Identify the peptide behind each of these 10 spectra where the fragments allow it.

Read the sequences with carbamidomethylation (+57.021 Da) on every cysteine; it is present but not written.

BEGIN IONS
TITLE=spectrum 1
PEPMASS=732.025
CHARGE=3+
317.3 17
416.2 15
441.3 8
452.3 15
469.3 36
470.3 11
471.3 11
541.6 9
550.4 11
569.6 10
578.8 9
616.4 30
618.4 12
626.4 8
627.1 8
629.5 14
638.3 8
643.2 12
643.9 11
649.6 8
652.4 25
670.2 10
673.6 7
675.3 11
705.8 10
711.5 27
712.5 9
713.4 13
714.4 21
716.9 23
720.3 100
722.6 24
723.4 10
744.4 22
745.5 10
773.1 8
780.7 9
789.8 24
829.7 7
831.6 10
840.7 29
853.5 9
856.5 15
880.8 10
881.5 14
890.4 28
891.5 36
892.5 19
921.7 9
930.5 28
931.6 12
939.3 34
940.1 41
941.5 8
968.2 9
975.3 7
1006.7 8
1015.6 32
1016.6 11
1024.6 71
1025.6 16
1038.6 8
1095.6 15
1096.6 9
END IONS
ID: HADFPGSNN[Deamidated]GTGFFQTVVGLK, probability 85% / HADFPGSN[Deamidated]NGTGFFQTVVGLK, probability 10%
Modifications: deamidation on N9 | Elemental formula: C99H144N26O31 | Residues the ladder does not order: H1-N9, G10-T11
Assigned peaks (best match):
ion	m/z
y(3) +GLK	317.3
y(4) +V	416.2
y(6) +TV	616.4
y(7) +Q	744.4
y(8) +F	891.5
y(9) +F	1038.6
y(10) +G	1095.6
b(9)	941.5
b(11)²⁺ +GT	550.4
b(12)²⁺ +G	578.8
b(13)²⁺ +F	652.4
b(15)²⁺ +FQ	789.8
b(16)²⁺ +T	840.7
b(18)²⁺ +VV	939.3
b(19)²⁺ +G	968.2
b(20)²⁺ +L	1024.6
b(13)-H2O²⁺	643.2
b(14)-H2O²⁺	716.9
b(18)-H2O²⁺	930.5
b(20)-H2O²⁺	1015.6
y(7) 13C	745.5
y(8) 13C	892.5
y(10) 13C	1096.6

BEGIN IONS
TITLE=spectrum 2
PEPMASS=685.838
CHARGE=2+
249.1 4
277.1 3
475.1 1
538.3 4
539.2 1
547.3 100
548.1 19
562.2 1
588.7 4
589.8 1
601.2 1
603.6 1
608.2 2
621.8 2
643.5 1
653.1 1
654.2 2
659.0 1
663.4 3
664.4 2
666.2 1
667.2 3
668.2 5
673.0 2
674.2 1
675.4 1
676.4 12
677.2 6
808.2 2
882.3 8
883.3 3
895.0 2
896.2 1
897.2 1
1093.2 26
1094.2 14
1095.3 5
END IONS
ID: YLPTSEAENFAK isolated at M+1, probability 75%
Assigned peaks:
ion	m/z
y(10)	1093.2
y(10)²⁺	547.3
b(2) +YL	277.1
y(10)-H2O²⁺	538.3
b(6)-H2O	673.0
a(2)	249.1
p-H2O²⁺	676.4
y(10) 13C	1094.2

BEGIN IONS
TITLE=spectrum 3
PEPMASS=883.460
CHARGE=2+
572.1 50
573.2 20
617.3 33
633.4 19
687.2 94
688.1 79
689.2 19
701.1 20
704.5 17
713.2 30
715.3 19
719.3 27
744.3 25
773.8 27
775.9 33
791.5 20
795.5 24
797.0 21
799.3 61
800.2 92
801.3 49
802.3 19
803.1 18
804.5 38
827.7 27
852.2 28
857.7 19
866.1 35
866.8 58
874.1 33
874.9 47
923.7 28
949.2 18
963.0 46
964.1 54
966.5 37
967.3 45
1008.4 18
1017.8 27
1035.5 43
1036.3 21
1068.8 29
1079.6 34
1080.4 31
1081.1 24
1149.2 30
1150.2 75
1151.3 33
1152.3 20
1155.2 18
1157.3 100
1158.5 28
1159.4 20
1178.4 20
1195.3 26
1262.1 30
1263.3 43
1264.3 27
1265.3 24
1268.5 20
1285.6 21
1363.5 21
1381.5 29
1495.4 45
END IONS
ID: LGYGLLDAYLN[Deamidated]SVNPR, probability 45%
Assigned peaks:
ion	m/z
y(5)	572.1
y(6) +N[Deamidated]	687.2
y(7) +L	800.2
y(10) +DAY	1149.2
b(6)	617.3
b(9) +DAY	966.5
b(10) +L	1079.6
b(13)-NH3	1363.5
p-H2O²⁺	874.1
y(5) 13C	573.2
y(7) 13C	801.3

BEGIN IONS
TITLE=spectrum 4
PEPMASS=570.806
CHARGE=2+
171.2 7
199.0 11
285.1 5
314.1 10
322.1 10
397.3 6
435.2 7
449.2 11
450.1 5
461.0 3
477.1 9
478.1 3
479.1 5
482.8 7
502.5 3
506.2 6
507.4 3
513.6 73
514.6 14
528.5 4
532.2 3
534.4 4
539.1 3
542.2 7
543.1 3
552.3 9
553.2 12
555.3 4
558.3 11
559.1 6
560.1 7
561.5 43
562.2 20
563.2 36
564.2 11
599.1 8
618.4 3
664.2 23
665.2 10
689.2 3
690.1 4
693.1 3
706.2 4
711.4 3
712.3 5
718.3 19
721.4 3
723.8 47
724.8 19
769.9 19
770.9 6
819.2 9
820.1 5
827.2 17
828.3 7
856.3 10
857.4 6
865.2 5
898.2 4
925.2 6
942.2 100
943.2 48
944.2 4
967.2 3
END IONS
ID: VVDYTGALFR, probability 99%
Modifications: none | Elemental formula: C53H81N13O15 | Cleavage: one end was not made by the enzyme | Residues the ladder does not order: F9-R10
Assigned peaks:
ion	m/z
y(2) +FR	322.1
y(3) +L	435.2
y(4) +A	506.2
y(5) +G	563.2
y(6) +T	664.2
y(7) +Y	827.2
y(8) +D	942.2
b(2) +VV	199.0
b(3) +D	314.1
b(4) +Y	477.1
b(7) +TGA	706.2
b(8) +L	819.2
y(8)-NH3	925.2
b(5)-H2O	560.1
a(2)	171.2
a(4)	449.2
p-H2O²⁺	561.5
b(4) 13C	478.1
y(5) 13C	564.2
y(6) 13C	665.2
b(8) 13C	820.1
y(7) 13C	828.3
y(8) 13C	943.2

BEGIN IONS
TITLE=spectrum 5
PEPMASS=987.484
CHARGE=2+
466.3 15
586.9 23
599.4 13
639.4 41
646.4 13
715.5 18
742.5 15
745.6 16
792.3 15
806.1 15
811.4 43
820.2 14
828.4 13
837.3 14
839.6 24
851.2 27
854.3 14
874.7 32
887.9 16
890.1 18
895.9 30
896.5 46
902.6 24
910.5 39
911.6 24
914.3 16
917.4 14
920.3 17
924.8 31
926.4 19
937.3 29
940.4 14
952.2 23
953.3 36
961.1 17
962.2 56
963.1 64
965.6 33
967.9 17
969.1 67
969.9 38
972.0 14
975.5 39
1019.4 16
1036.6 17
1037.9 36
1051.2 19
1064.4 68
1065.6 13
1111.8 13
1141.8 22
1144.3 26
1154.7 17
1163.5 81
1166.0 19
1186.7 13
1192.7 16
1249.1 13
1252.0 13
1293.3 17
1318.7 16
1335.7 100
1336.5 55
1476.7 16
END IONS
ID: NLNNMYQSVVTASTATLF, probability 25%
Assigned peaks:
ion	m/z
y(6)	639.4
y(8) +TA	811.4
y(9) +V	910.5
b(8)	965.6
b(9) +V	1064.4
b(10) +V	1163.5
b(12) +TA	1335.7
b(12)-NH3	1318.7
a(8)	937.3
y(9) 13C	911.6
b(12) 13C	1336.5

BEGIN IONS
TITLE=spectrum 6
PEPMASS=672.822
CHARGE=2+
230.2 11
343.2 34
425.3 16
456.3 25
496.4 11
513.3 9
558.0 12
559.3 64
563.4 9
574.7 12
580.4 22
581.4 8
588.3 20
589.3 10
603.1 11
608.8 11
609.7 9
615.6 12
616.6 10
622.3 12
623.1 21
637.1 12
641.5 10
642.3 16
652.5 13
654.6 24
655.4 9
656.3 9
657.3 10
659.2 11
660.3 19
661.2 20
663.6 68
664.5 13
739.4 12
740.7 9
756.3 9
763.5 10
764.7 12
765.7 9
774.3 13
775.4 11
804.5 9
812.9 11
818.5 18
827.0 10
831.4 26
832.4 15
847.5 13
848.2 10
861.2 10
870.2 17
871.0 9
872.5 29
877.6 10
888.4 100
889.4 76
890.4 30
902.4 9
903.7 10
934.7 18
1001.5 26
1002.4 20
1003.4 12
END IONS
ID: DNLLGGWYSYR isolated at M+1, probability 99%
Modifications: none | Elemental formula: C62H86N16O18 | Residues the ladder does not order: D1-N2, S9-R11
Assigned peaks:
ion	m/z
y(3) +SYR	425.3
y(4) +Y	588.3
y(5) +W	774.3
y(6) +G	831.4
y(7) +G	888.4
y(8) +L	1001.5
y(9)²⁺ +L	558.0
b(2) +DN	230.2
b(3) +L	343.2
b(4) +L	456.3
b(5) +G	513.3
b(7) +GW	756.3
b(8)-NH3	902.4
p-H2O²⁺	663.6
y(4) 13C	589.3
y(6) 13C	832.4
y(8) 13C	1002.4

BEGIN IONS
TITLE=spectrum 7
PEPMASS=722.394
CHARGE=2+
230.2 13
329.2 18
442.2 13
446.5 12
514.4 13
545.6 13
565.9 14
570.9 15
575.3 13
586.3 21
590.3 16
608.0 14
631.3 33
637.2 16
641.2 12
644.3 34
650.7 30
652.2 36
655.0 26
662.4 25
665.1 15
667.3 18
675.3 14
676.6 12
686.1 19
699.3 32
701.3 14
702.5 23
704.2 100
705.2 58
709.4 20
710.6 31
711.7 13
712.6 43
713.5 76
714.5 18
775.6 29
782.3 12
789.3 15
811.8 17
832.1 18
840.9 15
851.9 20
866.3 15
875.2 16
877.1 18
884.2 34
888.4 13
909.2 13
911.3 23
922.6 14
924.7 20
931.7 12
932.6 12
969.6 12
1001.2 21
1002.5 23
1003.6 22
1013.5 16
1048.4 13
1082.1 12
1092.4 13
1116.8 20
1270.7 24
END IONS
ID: NN[Deamidated]VINILSEITGR, probability 60% / N[Deamidated]NVINILSEITGR, probability 40%
Assigned peaks (best match):
ion	m/z
y(4)	446.5
y(5) +E	575.3
y(6) +S	662.4
y(7) +L	775.6
y(8) +I	888.4
y(9) +N	1002.5
y(11)²⁺ +VI	608.0
b(2) +NN[Deamidated]	230.2
b(3) +V	329.2
b(4) +I	442.2
b(7) +NIL	782.3
p-H2O²⁺	713.5

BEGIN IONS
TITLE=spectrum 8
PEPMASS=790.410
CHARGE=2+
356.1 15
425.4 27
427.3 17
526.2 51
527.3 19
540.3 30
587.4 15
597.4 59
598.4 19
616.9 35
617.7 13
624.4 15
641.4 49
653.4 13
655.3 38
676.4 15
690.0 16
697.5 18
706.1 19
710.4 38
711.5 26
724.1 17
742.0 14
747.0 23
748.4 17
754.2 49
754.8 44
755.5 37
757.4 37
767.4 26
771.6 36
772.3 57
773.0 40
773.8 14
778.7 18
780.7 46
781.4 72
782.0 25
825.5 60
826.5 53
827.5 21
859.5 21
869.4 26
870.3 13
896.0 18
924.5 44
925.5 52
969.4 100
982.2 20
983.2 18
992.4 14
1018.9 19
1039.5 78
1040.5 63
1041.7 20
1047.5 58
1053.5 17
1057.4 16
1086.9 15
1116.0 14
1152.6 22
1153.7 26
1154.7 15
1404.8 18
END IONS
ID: APEELDVDIATHIR isolated at M+1, probability 99%
Modifications: none | Elemental formula: C68H111N19O24 | Residues the ladder does not order: A1-P2, H12-I13
Assigned peaks:
ion	m/z
y(3) +HIR	425.4
y(4) +T	526.2
y(5) +A	597.4
y(6) +I	710.4
y(7) +D	825.5
y(8) +V	924.5
y(9) +D	1039.5
y(10) +L	1152.6
y(11)²⁺ +E	641.4
y(12)²⁺ +E	706.1
b(4)	427.3
b(5) +L	540.3
b(6) +D	655.3
b(8) +VD	869.4
b(10) +IA	1053.5
b(13) +THI	1404.8
b(7) or y(13)²⁺	754.2
p-H2O²⁺	780.7
y(4) 13C	527.3
y(5) 13C	598.4
b(8) 13C	870.3
y(9) 13C	1040.5

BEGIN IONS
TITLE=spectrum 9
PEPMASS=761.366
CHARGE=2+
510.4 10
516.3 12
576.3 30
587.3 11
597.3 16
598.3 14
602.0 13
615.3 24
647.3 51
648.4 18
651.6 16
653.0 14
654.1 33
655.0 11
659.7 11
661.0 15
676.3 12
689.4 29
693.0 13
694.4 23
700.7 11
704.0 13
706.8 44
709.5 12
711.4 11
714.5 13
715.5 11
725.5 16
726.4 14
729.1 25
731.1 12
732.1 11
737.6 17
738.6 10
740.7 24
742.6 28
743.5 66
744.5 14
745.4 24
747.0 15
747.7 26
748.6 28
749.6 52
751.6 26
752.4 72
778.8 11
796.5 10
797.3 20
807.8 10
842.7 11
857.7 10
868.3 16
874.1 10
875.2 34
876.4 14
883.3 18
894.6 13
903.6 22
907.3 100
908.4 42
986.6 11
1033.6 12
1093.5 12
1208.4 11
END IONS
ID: TLVDGEPYPLDM[Oxidation]R, probability 80%
Assigned peaks:
ion	m/z
y(5)	647.3
y(7) +PY	907.3
y(9) +GE	1093.5
y(10) +D	1208.4
y(11)²⁺ +V	654.1
b(6)	615.3
b(8) +PY	875.2
b(6)-H2O	597.3
b(7)-H2O	694.4
p-H2O²⁺	752.4
y(5) 13C	648.4
b(8) 13C	876.4
y(7) 13C	908.4

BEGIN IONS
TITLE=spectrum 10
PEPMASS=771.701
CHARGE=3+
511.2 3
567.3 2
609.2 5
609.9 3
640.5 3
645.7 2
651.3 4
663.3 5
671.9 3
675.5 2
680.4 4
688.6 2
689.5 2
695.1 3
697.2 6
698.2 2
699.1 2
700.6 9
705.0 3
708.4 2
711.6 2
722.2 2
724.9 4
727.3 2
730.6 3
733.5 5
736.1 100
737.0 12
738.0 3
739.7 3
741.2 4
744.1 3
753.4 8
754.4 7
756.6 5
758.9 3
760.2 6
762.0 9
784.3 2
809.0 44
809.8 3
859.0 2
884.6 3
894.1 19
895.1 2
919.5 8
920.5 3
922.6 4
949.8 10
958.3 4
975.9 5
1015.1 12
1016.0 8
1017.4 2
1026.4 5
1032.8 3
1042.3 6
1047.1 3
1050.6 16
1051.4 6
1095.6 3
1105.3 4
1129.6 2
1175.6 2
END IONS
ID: NVANQGLPTQN[Deamidated]GVTHFEAGDSR, probability 85%
Modifications: deamidation on N11 | Elemental formula: C96H149N31O36 | Residues the ladder does not order: N1-V2, N4-Q5, G6-L7, P8-N11, G12-R22
Assigned peaks:
ion	m/z
y(11)	1175.6
y(15)²⁺	809.0
y(17)²⁺ +GL	894.1
y(19)²⁺ +NQ	1015.1
y(20)²⁺ +A	1050.6

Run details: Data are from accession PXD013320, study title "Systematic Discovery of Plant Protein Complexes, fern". The sample material stems from Ceratopteris richardii. Proteins were digested with trypsin. The spectra were recorded on Orbitrap Fusion. Fragments were measured at unit resolution, so match them within 0.5 m/z.